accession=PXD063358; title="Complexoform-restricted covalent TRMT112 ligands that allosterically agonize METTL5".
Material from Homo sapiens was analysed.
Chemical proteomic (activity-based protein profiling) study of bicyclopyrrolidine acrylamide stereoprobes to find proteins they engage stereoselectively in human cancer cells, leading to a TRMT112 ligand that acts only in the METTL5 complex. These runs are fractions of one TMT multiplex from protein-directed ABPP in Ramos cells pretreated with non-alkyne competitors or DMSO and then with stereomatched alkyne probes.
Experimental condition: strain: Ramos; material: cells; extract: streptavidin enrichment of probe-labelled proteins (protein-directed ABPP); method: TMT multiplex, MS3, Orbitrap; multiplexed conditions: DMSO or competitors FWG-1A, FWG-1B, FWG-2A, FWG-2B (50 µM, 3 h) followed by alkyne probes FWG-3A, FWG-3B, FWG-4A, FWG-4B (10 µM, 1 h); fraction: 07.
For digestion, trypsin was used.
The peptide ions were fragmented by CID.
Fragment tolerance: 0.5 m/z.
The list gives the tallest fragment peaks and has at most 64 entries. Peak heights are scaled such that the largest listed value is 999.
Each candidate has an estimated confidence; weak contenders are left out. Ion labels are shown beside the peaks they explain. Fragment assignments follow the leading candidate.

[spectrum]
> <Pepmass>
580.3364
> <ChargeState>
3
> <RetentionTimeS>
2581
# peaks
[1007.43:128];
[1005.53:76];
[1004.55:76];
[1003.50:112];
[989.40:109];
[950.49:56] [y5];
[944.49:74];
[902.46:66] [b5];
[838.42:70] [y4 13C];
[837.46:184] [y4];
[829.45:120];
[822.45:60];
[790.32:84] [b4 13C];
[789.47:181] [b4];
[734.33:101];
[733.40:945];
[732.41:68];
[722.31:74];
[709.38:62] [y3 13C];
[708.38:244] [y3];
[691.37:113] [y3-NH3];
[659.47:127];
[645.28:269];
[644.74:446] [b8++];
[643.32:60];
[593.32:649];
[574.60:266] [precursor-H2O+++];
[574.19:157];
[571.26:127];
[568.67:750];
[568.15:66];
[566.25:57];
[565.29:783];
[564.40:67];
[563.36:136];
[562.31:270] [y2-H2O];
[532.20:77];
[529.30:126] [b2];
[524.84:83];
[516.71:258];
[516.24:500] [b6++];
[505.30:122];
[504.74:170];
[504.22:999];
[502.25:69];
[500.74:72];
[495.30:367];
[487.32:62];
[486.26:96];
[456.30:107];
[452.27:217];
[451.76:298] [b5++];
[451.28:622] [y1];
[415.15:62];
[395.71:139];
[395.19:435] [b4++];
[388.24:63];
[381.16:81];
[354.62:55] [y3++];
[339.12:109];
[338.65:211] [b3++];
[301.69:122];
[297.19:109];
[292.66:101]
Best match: (+304.21)-SHFLLEQEK(+304.21), probability 99%
Modified residues: a TMTpro tag on the N-terminus and a TMTpro tag on K9
Chemical formula: C67[13C]14H129N15[15N]4O22
Mass error: -2.1 ppm
Cleavages seen: 6 of 8
Protein: ATR-interacting protein (ATRIP, Q8WXE1)
Neutral mass: 1737.987 Da
Residues the ladder does not order: S1-H2, Q7-E8